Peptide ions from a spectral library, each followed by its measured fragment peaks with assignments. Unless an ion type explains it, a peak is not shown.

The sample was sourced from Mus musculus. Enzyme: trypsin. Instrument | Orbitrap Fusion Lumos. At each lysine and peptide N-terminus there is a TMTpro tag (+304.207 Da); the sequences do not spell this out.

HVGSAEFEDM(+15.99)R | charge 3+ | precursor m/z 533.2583
110.071(7) = Imm-H;
112.087(2) = Imm-R-NH3;
120.080(9) = Imm-F;
157.096(3) = int VG;
159.076(4) = int SA;
175.118(18) = y_1;
221.640(33) = b_1++;
258.156(40) = y_2-CH4SO;
271.174(10) = b_2++;
299.684(23) = b_3++;
305.213(15) = intact tag;
322.154(26) = y_2;
369.714(11) = b_5-H2O++;
378.719(10) = b_5++;
414.277(67) = a_1;
442.272(100) = b_1;
443.240(15) = b_6++;
502.226(10) = y_4-CH4SO;
541.339(9) = b_2;
566.223(8) = y_4;
598.362(6) = b_3;
638.810(4) = b_9++;
649.292(23) = y_5-CH4SO;
667.383(40) = b_4-H2O;
685.394(22) = b_4;
713.290(13) = y_5;
778.335(20) = y_6-CH4SO;
842.334(6) = y_6;
849.372(10) = y_7-CH4SO;
936.402(16) = y_8-CH4SO;
993.424(36) = y_9-CH4SO;
1057.423(10) = y_9;
1092.499(6) = y_10-CH4SO
Confidence: 99%

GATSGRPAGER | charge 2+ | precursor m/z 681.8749
112.087(6) = Imm-R-NH3;
157.108(5) = y_1-H2O;
175.119(72) = y_1;
305.214(7) = intact tag;
355.161(7) = int PAGE;
362.235(8) = b_1;
405.278(4) = a_2;
417.740(10) = b_6++;
433.273(8) = b_2;
529.271(39) = y_5;
534.320(7) = b_3;
672.868(100) = precursor-H2O++;
806.477(4) = a_6;
811.414(5) = y_8-H2O;
817.446(12) = b_6-NH3;
834.471(18) = b_6;
1160.632(14) = a_10;
1188.625(42) = b_10
Confidence: 98%

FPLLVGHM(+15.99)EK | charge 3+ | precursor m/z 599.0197
110.071(87) = Imm-H;
120.081(15) = Imm-F;
167.093(12) = int GH-CO;
195.087(18) = int GH;
211.144(10) = int PL;
305.214(39) = intact tag;
424.288(11) = a_1;
451.320(82) = y_1;
452.283(100) = b_1;
562.353(10) = y_2-H2O;
580.363(36) = y_2;
634.425(13) = a_3;
662.420(63) = b_3;
672.389(10) = y_9++;
727.401(16) = y_3;
775.505(66) = b_4;
800.459(34) = y_4-CH4SO;
857.480(27) = y_5-CH4SO;
864.456(25) = y_4;
874.574(26) = b_5;
921.482(9) = y_5;
931.595(41) = b_6;
956.549(11) = y_6-CH4SO;
1068.650(13) = b_7;
1279.773(18) = y_9-CH4SO
Confidence: 99%

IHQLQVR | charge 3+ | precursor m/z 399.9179
110.071(100) = Imm-H;
111.073(7) = Imm-H isotope;
112.087(3) = Imm-R-NH3;
158.092(12) = y_1-NH3;
175.119(48) = y_1;
214.155(4) = int QL-CO;
242.149(12) = int QL;
257.160(9) = y_2-NH3;
266.124(6) = int HQ;
274.187(8) = y_2;
278.182(5) = b_2++;
305.214(31) = intact tag;
370.208(4) = int QLQ;
384.235(3) = y_3-H2O;
385.219(9) = y_3-NH3;
390.303(42) = a_1;
402.245(18) = y_3;
418.298(92) = b_1;
507.266(2) = int HQLQ;
515.329(37) = y_4;
527.361(6) = a_2;
555.356(20) = b_2;
626.362(15) = y_5-NH3;
643.387(33) = y_5;
683.415(10) = b_3;
763.420(3) = y_6-NH3;
780.446(21) = y_6
Confidence: 99%

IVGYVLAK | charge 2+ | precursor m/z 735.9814
136.076(9) = Imm-Y;
305.214(46) = intact tag;
320.159(4) = int VGY;
390.304(42) = a_1;
418.298(100) = b_1;
433.245(5) = int GYVL;
451.320(53) = y_1;
517.368(46) = b_2;
522.357(43) = y_2;
574.388(27) = b_3;
635.441(41) = y_3;
836.519(50) = b_5;
897.572(6) = y_5;
949.604(37) = b_6;
954.594(27) = y_6;
1020.637(14) = b_7;
1053.661(30) = y_7
Confidence: 99%

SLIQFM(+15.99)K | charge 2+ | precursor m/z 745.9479
305.214(54) = intact tag;
364.251(11) = a_1;
392.246(73) = b_1;
451.320(100) = y_1;
477.336(18) = a_2;
487.319(13) = b_2-H2O;
505.330(99) = b_2;
534.357(37) = y_2-CH4SO;
590.420(24) = a_3;
598.357(13) = y_2;
618.415(97) = b_3;
681.426(51) = y_3-CH4SO;
809.485(52) = y_4-CH4SO;
865.547(57) = a_5;
873.485(15) = y_4;
893.543(47) = b_5;
922.568(22) = y_5-CH4SO;
976.579(20) = b_6-CH4SO;
1035.651(12) = y_6-CH4SO
Confidence: 98%